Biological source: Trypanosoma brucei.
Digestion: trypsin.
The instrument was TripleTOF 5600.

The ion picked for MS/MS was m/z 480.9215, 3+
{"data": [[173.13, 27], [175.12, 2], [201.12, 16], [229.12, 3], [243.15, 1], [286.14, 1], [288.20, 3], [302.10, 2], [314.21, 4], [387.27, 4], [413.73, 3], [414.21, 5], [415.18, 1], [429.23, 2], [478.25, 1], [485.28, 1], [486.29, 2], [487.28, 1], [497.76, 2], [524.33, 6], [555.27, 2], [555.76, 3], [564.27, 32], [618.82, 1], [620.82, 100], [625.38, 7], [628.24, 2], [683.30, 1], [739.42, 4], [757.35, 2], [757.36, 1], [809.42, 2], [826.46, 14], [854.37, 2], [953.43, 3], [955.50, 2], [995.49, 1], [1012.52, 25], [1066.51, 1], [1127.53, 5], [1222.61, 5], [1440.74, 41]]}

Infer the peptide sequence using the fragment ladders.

The 3+ precursor at m/z 480.9215 corresponds to a neutral mass of 1439.743 Da.

y series read C-terminus first; origin at water plus a proton (19.018):
y1 175.12: +156.10 = R
y2 288.20: +113.08 = L/I
y3 387.27: +99.07 = V
y4 524.33: +137.06 = H
y5 625.38: +101.05 = T
y6 739.42: +114.04 = N
y7 826.46: +87.04 = S
y8 955.50: +129.04 = E
y9 1012.52: +57.02 = G
y10 1127.53: +115.01 = D
Step from the last y ion to MH+: 313.22 = a gap that this step does not resolve

b series, N-terminal residue first, counted from a proton (1.007):
b2 201.12: +200.11 = tentatively L/I + S, or T + V, order unknown
b3 314.21: +113.09 = L/I
b4 429.23: +115.02 = D

That gives <200.11>LDGESNTHVLR; these steps do not settle the rest. Read L as L or I.

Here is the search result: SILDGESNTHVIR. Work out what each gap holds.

- SI: calculated 200.116, observed 200.11
Whole peptide: calculated 1439.737 Da, measured 1439.743.

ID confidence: very strong, 99%
Interpreted peaks: 175.12 y1, 288.20 y2, 387.27 y3, 524.33 y4, 625.38 y5, 739.42 y6, 826.46 y7, 413.73 y7^2, 955.50 y8, 478.25 y8^2, 1012.52 y9, 1127.53 y10, 564.27 y10^2, 620.82 y11^2, 414.21 y11^3, 201.12 b2, 314.21 b3, 429.23 b4, 809.42 y7-NH3, 995.49 y9-NH3, 497.76 y9-H2O^2, 555.27 y10-H2O^2, 555.76 y10-NH3^2, 1222.61 y11-H2O, 173.13 a2, 1440.74 p, 229.12 internal LD, 286.14 internal LDG, 302.10 internal DGE, 415.18 internal LDGE